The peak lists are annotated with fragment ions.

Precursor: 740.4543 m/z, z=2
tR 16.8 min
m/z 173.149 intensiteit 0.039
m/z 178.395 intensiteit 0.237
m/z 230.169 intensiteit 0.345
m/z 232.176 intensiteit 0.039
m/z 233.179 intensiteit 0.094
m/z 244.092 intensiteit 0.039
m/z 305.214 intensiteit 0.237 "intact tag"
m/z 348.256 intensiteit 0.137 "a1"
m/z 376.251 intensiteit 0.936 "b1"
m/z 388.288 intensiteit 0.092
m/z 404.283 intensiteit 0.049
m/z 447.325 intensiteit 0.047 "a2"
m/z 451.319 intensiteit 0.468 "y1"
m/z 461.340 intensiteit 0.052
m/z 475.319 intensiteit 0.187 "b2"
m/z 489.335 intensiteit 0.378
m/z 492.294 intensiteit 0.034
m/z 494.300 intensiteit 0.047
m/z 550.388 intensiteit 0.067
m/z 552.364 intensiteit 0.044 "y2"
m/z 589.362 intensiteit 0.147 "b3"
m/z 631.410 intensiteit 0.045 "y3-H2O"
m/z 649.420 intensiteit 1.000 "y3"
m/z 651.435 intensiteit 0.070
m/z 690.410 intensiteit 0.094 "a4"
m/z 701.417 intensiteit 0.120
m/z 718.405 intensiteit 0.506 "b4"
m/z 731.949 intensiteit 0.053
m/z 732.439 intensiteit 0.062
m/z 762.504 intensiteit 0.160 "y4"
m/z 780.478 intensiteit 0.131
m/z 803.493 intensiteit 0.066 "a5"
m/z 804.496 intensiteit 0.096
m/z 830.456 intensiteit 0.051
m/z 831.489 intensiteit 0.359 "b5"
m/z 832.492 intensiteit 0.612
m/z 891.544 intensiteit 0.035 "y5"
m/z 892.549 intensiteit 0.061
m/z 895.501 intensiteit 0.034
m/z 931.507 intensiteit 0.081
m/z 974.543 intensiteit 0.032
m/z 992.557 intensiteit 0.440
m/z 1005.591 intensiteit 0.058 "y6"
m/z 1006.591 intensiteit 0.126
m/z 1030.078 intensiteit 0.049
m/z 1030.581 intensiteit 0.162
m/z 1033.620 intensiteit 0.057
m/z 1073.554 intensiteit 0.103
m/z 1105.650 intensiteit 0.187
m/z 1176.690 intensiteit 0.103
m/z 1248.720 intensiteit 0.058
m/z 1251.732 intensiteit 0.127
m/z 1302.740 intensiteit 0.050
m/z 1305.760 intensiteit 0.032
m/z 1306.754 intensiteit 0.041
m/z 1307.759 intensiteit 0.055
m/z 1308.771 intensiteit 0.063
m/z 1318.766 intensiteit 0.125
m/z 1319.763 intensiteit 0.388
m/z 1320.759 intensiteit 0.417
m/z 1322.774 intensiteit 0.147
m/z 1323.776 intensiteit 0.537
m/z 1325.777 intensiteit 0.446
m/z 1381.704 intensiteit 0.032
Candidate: (tmtpro)-AVNELPTK(tmtpro), 99%
Mods: a TMTpro tag on the N-terminus and a TMTpro tag on K8
Chemical formula: C54[13C]14H116N12[15N]4O19
Theoretical neutral mass: 1478.8954 Da
Explained intensity: 40%
Bonds covered: 7 of 7
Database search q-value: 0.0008
Protein: Acyl-CoA-binding protein (ACB1, P31787)
Residues: 12-19
Neutral mass: 1478.894 Da
Order not fixed by the main ion series: none

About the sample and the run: The sample material stems from Saccharomyces cerevisiae. Recorded for this sample: strain: W303; material: cells; genotype: wild type; medium: YEPD (yeast extract, peptone, glucose); method: TMT isobaric labelling. The digesting enzyme was trypsin. The data were collected using HCD fragmentation.